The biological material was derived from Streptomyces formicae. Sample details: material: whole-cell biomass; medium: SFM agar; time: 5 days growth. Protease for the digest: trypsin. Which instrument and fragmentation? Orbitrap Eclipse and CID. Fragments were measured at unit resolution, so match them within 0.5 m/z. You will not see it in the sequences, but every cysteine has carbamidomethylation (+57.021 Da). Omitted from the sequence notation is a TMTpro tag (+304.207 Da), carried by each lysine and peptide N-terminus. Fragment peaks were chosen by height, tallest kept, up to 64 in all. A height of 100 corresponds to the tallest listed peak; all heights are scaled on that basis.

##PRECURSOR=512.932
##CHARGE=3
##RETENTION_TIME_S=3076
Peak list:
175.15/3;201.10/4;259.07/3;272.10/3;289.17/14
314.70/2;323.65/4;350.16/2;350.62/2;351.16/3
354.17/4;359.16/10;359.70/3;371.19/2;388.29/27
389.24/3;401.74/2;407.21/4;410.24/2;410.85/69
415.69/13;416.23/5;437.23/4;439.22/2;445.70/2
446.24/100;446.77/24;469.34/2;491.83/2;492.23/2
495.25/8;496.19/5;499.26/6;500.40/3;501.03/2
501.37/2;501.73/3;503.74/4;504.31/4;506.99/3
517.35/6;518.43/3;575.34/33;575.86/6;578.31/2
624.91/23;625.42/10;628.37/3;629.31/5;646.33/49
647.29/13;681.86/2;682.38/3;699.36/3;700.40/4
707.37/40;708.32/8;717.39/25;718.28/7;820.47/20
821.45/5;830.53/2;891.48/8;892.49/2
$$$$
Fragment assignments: [(175.15, "y1 +R"), (289.17, "y2 +N"), (388.29, "y3 +V"), (517.35, "y4 +E"), (646.33, "y5 +E"), (323.65, "y5 2+"), (717.39, "y6 +A"), (359.16, "y6 2+"), (830.53, "y7 +L"), (415.69, "y7 2+"), (578.31, "b3 +TDG"), (707.37, "b4 +E"), (820.47, "b5 +L"), (410.85, "b5 2+"), (891.48, "b6 +A"), (446.24, "b6 2+"), (575.34, "b8 2+ +EE"), (624.91, "b9 2+ +V"), (371.19, "y3-NH3"), (499.26, "y4-H2O"), (628.37, "y5-H2O"), (629.31, "y5-NH3"), (699.36, "y6-H2O"), (389.24, "y3 M+1"), (647.29, "y5 M+1"), (708.32, "b4 M+1"), (718.28, "y6 M+1"), (821.45, "b5 M+1"), (892.49, "b6 M+1")]
Best candidate: TDGELAEEVNR
Assignment confidence: 99%
Molecular formula: C57[13C]7H106N16[15N]2O25
Calculated mass: 1535.7752 Da
Explained intensity: 79%
Neutral mass: 1535.774 Da
Residues the ladder does not order: T1-G3